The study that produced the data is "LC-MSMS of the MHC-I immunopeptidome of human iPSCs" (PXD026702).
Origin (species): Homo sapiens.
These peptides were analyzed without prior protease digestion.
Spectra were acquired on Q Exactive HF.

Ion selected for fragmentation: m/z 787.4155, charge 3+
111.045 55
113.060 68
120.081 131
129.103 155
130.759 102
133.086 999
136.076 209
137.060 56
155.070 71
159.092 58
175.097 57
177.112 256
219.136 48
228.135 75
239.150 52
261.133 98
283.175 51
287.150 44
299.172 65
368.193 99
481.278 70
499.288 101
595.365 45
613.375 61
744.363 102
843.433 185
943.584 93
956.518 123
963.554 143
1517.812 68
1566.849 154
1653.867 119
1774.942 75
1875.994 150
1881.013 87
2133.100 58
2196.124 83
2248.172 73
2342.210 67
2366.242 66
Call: LNAWTKSAEAFGKIVAERPGTN
Certainty: 90%
Molecular formula: C105H166N30O32
Mass error: -1.6 ppm
Matched intensity: 23%
Residues the ladder does not order: L1-N2, K6-K13, A16-N22
Peaks accounted for: 120.081 imm F | 159.092 imm W | 228.135 b2 | 299.172 b3 | 744.363 y7 | 843.433 y8 | 956.518 y9 | 1517.812 b14 | 1774.942 y17 | 1875.994 y18 | 2133.100 y20